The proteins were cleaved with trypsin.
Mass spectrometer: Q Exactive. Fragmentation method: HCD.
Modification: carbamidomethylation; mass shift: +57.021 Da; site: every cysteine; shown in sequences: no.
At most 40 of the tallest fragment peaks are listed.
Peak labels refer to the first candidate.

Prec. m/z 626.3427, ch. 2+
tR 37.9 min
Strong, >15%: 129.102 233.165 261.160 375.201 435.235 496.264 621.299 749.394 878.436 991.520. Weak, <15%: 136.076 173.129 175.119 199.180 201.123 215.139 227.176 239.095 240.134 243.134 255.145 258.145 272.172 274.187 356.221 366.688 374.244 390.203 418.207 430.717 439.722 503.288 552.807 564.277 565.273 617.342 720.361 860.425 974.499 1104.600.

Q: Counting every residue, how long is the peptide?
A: Residues: 10.

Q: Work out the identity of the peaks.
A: y1 = 175.119, y2 = 272.172, y3 = 435.235, y4 = 564.277, y5 = 621.299, y6 = 749.394, y6^2 = 375.201, y7 = 878.436, y7^2 = 439.722, y8 = 991.520, y8^2 = 496.264, y9 = 1104.600, y9^2 = 552.807, b2 = 261.160, b3 = 374.244, b4 = 503.288, y2-17 = 255.145, y3-17 = 418.207, y6-17^2 = 366.688, y7-18 = 860.425, y7-18^2 = 430.717, y8-17 = 974.499, a2 = 233.165, int IL-28 = 199.180, int LE-28 = 215.139, int IL = 227.176, int EK-18 = 240.134, int LE = 243.134, int EK = 258.145, immonium Y = 136.076

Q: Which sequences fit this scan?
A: FILEKGEYPR [99%]

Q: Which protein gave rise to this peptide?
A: Beta-crystallin B1 (CRYBB1, P53674), residues 114 to 123.

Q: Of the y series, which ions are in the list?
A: y1, y2, y3, y4, y5, y6, y7, y8 and y9.

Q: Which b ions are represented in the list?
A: b2, b3 and b4.